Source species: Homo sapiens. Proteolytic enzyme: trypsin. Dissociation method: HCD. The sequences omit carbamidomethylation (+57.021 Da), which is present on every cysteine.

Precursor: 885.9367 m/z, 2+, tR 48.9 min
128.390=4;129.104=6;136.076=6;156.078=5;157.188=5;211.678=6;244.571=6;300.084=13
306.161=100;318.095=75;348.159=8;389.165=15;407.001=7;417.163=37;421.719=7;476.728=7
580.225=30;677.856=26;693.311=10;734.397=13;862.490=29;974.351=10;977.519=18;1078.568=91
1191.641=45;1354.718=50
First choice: DSDVYITDKTVLDMR
Estimated confidence: near certain
Alternatives: none
Modified residues: none; Formula: C75H123N19O28S; Monoisotopic mass: 1769.8506 Da; Precursor mass error: +4.7 ppm; Observed mass: 1769.859 Da; Stretches of unproven order: D1-D3, T10-D13, M14-R15
Labelled peaks:
136.076	imm(Y)
300.084	b3-H2O
306.161	y2
318.095	b3
417.163	b4
580.225	b5
677.856	y11^2
693.311	b6
734.397	y6
862.490	y7
977.519	y8
1078.568	y9
1191.641	y10
1354.718	y11